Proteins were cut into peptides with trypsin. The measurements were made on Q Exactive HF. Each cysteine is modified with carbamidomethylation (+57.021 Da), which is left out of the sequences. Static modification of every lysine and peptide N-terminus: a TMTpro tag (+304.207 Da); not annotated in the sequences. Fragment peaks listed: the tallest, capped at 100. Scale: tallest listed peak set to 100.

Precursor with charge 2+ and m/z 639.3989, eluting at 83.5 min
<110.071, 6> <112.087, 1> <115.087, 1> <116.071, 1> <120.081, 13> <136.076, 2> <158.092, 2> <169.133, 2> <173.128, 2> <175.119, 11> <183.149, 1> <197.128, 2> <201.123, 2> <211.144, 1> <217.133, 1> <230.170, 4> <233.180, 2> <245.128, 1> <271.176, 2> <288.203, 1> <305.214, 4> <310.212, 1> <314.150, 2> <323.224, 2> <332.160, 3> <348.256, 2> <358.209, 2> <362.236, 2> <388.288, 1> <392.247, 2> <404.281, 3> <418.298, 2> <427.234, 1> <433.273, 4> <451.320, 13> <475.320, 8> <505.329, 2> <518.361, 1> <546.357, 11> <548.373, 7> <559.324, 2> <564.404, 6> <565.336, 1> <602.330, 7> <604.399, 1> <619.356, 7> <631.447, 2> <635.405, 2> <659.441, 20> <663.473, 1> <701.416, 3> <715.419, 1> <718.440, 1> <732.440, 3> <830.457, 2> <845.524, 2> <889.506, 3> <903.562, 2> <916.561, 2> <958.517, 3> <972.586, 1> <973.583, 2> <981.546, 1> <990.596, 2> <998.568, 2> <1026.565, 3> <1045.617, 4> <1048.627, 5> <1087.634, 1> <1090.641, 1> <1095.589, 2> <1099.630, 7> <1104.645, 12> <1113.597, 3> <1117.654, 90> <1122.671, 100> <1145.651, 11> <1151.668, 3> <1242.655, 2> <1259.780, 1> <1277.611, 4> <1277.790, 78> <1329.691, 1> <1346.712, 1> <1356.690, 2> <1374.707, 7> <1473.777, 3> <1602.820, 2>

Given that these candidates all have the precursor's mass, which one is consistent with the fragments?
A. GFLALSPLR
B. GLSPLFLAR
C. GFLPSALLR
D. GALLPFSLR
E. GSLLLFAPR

Final answer: D, GALLPFSLR. Matched b and y ions by option: 5 for A, 4 for B, 5 for C, 12 for D and 3 for E.

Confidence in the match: 0.99
Ions assigned: y(1)+ = 175.119; y(2)+ = 288.203; y(5)+ = 619.356; y(6)+ = 732.440; y(7)+ = 845.524; y(8)+ = 916.561; b(1)+ = 362.236; b(2)+ = 433.273; b(3)+ = 546.357; b(4)+ = 659.441; b(6)+ = 903.562; b(7)+ = 990.596; y(1)-NH3+ = 158.092; y(2)-NH3+ = 271.176; y(3)-NH3+ = 358.209; y(5)-NH3+ = 602.330; y(6)-NH3+ = 715.419; b(7)-H2O+ = 972.586; a(3)+ = 518.361; a(4)+ = 631.447; p+ = 1277.790; R-NH3 immonium = 112.087; F immonium = 120.081; intact tag = 305.214